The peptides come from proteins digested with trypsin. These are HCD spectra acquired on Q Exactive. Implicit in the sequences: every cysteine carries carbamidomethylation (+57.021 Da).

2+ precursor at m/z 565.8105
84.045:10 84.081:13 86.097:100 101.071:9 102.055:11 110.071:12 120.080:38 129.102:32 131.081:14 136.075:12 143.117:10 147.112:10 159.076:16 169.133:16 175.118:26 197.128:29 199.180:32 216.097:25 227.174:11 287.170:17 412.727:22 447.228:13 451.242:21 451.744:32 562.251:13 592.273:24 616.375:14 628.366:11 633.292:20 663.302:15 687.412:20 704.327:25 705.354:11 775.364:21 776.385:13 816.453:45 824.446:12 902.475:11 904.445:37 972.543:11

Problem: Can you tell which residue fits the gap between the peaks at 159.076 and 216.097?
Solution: Gap 57.021: glycine (G), residue mass 57.021.

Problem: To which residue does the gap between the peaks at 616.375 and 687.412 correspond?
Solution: The gap amounts to 71.037; the matching residue is alanine (A) at residue mass 71.037.

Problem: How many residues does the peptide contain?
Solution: It contains 12 residues.

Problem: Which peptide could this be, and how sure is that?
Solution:
* SAGVEASLAVAR, 0.99

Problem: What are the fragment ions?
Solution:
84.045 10 E-H2O immonium
84.081 13 none
86.097 100 L/I immonium
101.071 9 none
102.055 11 E immonium
110.071 12 none
120.080 38 none
129.102 32 none
131.081 14 a2
136.075 12 none
143.117 10 none
147.112 10 none
159.076 16 b2
169.133 16 none
175.118 26 y1
197.128 29 none
199.180 32 none
216.097 25 b3
227.174 11 none
287.170 17 none
412.727 22 none
447.228 13 none
451.242 21 none
451.744 32 none
562.251 13 none
592.273 24 none
616.375 14 y6
628.366 11 none
633.292 20 none
663.302 15 none
687.412 20 y7
704.327 25 none
705.354 11 none
775.364 21 none
776.385 13 none
816.453 45 y8
824.446 12 none
902.475 11 none
904.445 37 none
972.543 11 y10

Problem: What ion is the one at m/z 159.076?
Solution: m/z 159.076 is due to b2, that is, the first 2 residues (SA), charge 1+.

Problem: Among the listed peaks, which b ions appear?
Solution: b2 and b3.